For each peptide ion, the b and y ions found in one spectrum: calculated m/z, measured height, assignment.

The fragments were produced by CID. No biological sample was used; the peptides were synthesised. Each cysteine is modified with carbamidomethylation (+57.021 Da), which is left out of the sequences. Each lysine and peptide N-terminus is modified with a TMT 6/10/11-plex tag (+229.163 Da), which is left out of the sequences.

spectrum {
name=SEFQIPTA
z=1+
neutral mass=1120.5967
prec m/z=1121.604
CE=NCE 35
446.245 [0.050] [b2]
593.313 [0.090] [b3]
721.372 [0.780] [b4]
834.456 [1.000] [b5]
931.509 [0.020] [b6]
1032.556 [0.060] [b7]
}

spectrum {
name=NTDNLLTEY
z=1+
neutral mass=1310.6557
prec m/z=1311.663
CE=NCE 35
445.261 [0.030] [b2]
560.288 [0.500] [b3]
674.331 [0.350] [b4]
787.415 [0.670] [b5]
900.499 [0.900] [b6]
1001.547 [0.400] [b7]
1130.589 [1.000] [b8]
}

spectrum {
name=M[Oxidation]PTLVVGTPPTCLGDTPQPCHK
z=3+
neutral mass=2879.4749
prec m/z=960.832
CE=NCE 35
376.276 [0.158] [y1]
377.206 [0.079] [b1]
385.713 [0.105] [y4^2]
498.268 [0.184] [y6^2]
513.335 [0.079] [y2]
548.792 [0.316] [y7^2]
634.816 [0.053] [y9^2]
673.365 [0.026] [y3]
688.390 [0.079] [b4]
691.358 [0.026] [y10^2]
770.418 [0.579] [y4]
771.374 [0.158] [y11^2]
787.459 [0.184] [b5]
870.424 [0.026] [y13^2]
886.527 [0.184] [b6]
898.477 [0.079] [y5]
918.950 [1.000] [y14^2]
943.548 [0.263] [b7]
969.474 [0.026] [y15^2]
995.529 [0.474] [y6]
997.985 [0.158] [y16^2]
1044.596 [0.658] [b8]
1047.519 [0.105] [y17^2]
1096.577 [0.184] [y7]
1153.595 [0.026] [y19^2]
1211.604 [0.026] [y8]
1238.702 [0.026] [b10]
1252.646 [0.290] [y21^2]
1268.625 [0.237] [y9]
1339.749 [0.026] [b11]
1381.710 [0.079] [y10]
1612.864 [0.026] [b13]
1739.841 [0.026] [y13]
1784.912 [0.132] [b15]
1836.893 [0.026] [y14]
1885.960 [0.053] [b16]
}

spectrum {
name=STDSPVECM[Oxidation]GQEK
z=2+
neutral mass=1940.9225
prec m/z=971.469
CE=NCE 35
317.202 [0.056] [b1]
376.276 [0.167] [y1]
418.250 [0.074] [b2]
505.318 [0.093] [y2]
533.277 [0.093] [b3]
633.377 [0.037] [y3]
945.473 [0.333] [b7]
997.464 [0.167] [y6]
1105.503 [0.093] [b8]
1126.507 [0.130] [y7]
1225.575 [0.019] [y8]
1252.539 [0.056] [b9]
1322.628 [0.222] [y9]
1409.660 [1.000] [y10]
1437.619 [0.056] [b11]
1524.687 [0.037] [y11]
1566.661 [0.130] [b12]
1625.735 [0.037] [y12]
}

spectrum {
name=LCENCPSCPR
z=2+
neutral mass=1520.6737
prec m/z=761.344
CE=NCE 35
272.172 [0.130] [y2]
343.254 [0.340] [b1]
432.202 [0.060] [y3]
445.684 [0.010] [y7^2]
503.285 [0.260] [b2]
519.234 [0.070] [y4]
590.221 [0.030] [y9^2]
616.287 [0.680] [y5]
632.328 [0.520] [b3]
746.370 [0.490] [b4]
776.318 [0.260] [y6]
890.361 [0.690] [y7]
906.401 [0.860] [b5]
1003.454 [0.040] [b6]
1019.403 [0.280] [y8]
1090.486 [0.270] [b7]
1179.434 [1.000] [y9]
1250.516 [0.570] [b8]
1347.569 [0.110] [b9]
}